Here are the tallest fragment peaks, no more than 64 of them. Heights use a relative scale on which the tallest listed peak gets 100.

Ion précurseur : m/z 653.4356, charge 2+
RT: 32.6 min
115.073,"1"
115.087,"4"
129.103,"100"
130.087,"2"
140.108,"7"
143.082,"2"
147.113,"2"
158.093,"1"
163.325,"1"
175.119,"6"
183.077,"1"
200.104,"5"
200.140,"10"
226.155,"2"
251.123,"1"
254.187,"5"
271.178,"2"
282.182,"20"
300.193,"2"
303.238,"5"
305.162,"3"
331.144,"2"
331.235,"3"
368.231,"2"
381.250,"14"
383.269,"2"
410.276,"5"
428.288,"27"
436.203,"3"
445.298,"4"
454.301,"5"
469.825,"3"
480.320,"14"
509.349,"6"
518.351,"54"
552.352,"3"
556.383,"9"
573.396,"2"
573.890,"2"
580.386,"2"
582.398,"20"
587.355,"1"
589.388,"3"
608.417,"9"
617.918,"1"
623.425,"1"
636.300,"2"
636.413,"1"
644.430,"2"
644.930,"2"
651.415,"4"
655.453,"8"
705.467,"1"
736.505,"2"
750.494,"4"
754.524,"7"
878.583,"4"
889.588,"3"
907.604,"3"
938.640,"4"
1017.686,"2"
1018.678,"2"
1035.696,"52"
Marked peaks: a2 at 115.087, y1-H2O at 129.103, y1-NH3 at 130.087, b2 at 143.082, y1 at 147.113, internal AK at 200.140, internal KP at 226.155, internal PK(prop)-CO at 254.187, b3 at 271.178, internal PK(prop) at 282.182, y2 at 331.235, b4 at 368.231, internal PK(prop)V at 381.250, internal K(prop)VV at 383.269, y3-H2O at 410.276, y3 at 428.288, y7²⁺ at 469.825, internal PK(prop)VV at 480.320, internal KPK(prop)V at 509.349, y8²⁺ at 518.351, b5 at 552.352, y4 at 556.383, y9-NH3²⁺ at 573.890, b10²⁺ at 580.386, y9²⁺ at 582.398, internal PK(prop)VVK at 608.417, y10²⁺ at 617.918, a6 at 623.425, precursor-H2O²⁺ at 644.430, precursor-H2O²⁺ M+1 at 644.930, b6 at 651.415, y5 at 655.453, internal PK(prop)VVKP at 705.467, b7 at 750.494, y6 at 754.524, b8 at 878.583, y7 at 938.640, y8-NH3 at 1018.678, y8 at 1035.696
Peptide call: AAKPK(prop)VVKPK(prop)K
ID confidence: fairly confident, 90%
PTMs: propionylation on K5 and propionylation on K10; Formula: C62H112N16O14; Theoretical neutral mass: 1304.8544 Da; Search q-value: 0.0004; Source protein: Histone H1.2 (H1-2, P16403); Order taken from the database: none

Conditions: Sample: Homo sapiens. Sample conditions: strain: U2OS; material: cells (histone gel bands from total extract). The peptides come from proteins digested with trypsin. Instrument: Q Exactive HF; fragmentation: HCD.